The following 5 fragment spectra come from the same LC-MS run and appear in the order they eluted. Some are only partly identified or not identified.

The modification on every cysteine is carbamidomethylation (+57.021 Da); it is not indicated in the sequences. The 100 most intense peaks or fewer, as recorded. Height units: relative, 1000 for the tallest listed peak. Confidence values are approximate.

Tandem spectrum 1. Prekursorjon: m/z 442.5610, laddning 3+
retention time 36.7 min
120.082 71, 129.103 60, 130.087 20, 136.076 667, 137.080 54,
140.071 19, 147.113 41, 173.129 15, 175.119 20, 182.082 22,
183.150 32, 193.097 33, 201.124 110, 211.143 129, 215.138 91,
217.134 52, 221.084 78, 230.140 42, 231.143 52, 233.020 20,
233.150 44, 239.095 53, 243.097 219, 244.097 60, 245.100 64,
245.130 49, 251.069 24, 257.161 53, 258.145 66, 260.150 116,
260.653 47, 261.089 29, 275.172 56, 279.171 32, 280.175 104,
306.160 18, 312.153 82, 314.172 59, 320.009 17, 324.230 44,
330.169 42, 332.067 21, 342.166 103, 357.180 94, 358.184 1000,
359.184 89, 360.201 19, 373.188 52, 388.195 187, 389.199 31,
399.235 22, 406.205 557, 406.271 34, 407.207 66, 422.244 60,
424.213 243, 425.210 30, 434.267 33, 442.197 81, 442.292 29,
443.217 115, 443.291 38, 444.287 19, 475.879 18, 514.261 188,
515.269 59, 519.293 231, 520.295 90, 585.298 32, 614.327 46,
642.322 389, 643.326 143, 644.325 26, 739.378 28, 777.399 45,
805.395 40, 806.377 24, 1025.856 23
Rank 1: RIEDAGYPFQK at M+2
Estimated confidence: firm
Next best: -
Formula: C60H90N16O18
Matched peaks:
147.113	y1
275.172	y2
422.244	y3
519.293	y4
260.150	y4(2+)
739.378	y6
399.235	b3
514.261	b4
585.298	b5
642.322	b6
129.103	y1-18
130.087	y1-17
257.161	y2-18
258.145	y2-17
614.327	a6
373.188	internal PFQ
120.082	imm(F)
136.076	imm(Y)
137.080	imm(Y) iso1
260.653	y4(2+) iso1
515.269	b4 iso1
520.295	y4 iso1
643.326	b6 iso1
644.325	b6 iso2

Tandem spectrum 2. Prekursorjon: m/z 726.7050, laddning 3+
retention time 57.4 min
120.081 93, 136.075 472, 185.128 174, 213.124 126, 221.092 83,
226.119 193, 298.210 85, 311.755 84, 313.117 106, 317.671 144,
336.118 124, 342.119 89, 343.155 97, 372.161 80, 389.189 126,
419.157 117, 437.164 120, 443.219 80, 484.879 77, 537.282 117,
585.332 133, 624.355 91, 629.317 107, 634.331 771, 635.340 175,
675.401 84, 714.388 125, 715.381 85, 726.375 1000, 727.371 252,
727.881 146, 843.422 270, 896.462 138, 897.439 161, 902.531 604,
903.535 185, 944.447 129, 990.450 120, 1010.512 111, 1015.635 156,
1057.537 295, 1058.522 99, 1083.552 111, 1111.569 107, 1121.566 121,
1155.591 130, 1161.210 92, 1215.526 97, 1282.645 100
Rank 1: SSVYLAGHEIPQYVPGAAYR
Estimated confidence: fair
Next best: -
Matched peaks:
537.282	y5
634.331	y6
317.671	y6(2+)
896.462	y8
1121.566	y10
944.447	b9
1057.537	b10
1282.645	b12
226.119	internal PGA
136.075	imm(Y)

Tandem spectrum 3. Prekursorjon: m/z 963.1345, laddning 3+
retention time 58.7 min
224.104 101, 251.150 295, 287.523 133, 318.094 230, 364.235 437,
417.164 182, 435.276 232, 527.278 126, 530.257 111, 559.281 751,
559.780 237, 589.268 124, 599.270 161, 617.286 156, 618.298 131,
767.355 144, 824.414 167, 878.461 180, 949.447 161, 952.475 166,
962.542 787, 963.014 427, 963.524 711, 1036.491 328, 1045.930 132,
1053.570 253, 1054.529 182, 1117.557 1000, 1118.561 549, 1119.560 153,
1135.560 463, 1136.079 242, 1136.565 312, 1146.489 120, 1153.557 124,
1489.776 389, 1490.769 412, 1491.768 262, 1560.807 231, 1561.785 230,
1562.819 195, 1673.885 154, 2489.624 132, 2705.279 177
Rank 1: DSDVLSPPGQCVQTVSVPPGGSTIVDM(ox)K at M+1
Estimated confidence: tentative
Next best: DSDVLSPPGQCVQTVSVPP(ox)GGSTIVDMK at M+1 [speculative]
Matched peaks (top candidate):
1117.557	y11
559.281	y11(2+)
1135.560	y22(2+)
318.094	b3
417.164	b4
530.257	b5
617.286	b6
599.270	b6-18
559.780	y11(2+) iso1
1118.561	y11 iso1
1119.560	y11 iso2

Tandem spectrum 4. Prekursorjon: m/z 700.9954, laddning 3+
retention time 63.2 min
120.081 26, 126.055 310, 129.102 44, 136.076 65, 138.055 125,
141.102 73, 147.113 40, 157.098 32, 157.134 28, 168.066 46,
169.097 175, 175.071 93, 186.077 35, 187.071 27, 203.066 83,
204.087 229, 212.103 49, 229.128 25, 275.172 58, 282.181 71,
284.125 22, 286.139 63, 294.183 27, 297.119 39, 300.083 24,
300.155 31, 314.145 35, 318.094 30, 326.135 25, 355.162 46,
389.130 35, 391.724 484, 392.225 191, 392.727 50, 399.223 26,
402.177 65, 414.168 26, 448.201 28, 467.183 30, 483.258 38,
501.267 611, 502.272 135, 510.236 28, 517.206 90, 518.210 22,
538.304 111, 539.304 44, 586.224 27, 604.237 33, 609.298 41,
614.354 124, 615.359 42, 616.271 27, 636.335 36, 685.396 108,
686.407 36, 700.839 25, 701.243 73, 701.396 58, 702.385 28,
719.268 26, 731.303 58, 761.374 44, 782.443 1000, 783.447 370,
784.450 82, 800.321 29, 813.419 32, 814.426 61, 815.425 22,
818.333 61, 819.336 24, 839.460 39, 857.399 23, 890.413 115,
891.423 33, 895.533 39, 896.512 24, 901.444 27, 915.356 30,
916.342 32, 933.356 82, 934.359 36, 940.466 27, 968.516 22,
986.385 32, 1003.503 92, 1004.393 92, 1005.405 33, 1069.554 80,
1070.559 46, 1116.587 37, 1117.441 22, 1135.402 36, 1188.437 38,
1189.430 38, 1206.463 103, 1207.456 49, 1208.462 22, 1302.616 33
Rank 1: DSPNW(kyn)DVDSDALPAIPEGAK
Estimated confidence: good
Next best: -
Formula: C90H137N23O35
Matched peaks:
147.113	y1
275.172	y3
501.267	y5
614.354	y6
685.396	y7
782.443	y8
391.724	y8(2+)
895.533	y9
901.444	y17(2+)
203.066	b2
414.168	b4
604.237	b5
719.268	b6
818.333	b7
933.356	b8
1135.402	b10
1206.463	b11
129.102	y1-18
483.258	y5-18
586.224	b5-18
800.321	b7-18
915.356	b8-18
916.342	b8-17
1188.437	b11-18
1189.430	b11-17
175.071	a2
141.102	internal PA-28
169.097	internal PA
187.071	internal DA
212.103	internal PN
282.181	internal ALP
284.125	internal PEG
300.083	internal DSD-18
300.155	internal DAL
318.094	internal DSD
355.162	internal PEGA
389.130	internal DSDA
402.177	internal PNW(kyn)
517.206	internal PNW(kyn)D
616.271	internal PNW(kyn)DV
731.303	internal PNW(kyn)DVD
392.225	y8(2+) iso1
392.727	y8(2+) iso2
502.272	y5 iso1
518.210	internal PNW(kyn)D iso1
615.359	y6 iso1
783.447	y8 iso1
784.450	y8 iso2
819.336	b7 iso1
934.359	b8 iso1
1207.456	b11 iso1
1208.462	b11 iso2

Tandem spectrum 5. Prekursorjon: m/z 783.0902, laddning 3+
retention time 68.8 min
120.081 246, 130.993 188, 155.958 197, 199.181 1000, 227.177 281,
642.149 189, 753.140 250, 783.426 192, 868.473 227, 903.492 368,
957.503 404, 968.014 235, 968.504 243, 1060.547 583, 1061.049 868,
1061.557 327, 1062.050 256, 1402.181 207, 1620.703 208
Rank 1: LIGQEASALGVNHVMGPVVDLAR at M+1
Estimated confidence: tentative
Next best: -
Matched peaks:
957.503	y9
903.492	y18(2+)
968.014	y19(2+)
1060.547	y21(2+)
227.177	b2
199.181	a2
1061.049	y21(2+) iso1
1061.557	y21(2+) iso2
1062.050	y21(2+) iso3

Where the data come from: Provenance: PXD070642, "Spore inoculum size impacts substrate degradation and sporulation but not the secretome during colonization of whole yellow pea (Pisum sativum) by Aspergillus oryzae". Species listed for the study: Lathyrus oleraceus and Aspergillus oryzae RIB40. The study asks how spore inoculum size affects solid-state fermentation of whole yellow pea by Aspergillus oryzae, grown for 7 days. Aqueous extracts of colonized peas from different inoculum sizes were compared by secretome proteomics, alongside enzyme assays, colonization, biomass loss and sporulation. The sample: material: aqueous extract of colonized pea; time: 7 days; medium: whole yellow pea (solid-state fermentation). Proteins were cut into peptides with trypsin. The measurements were made on Orbitrap Exploris 480.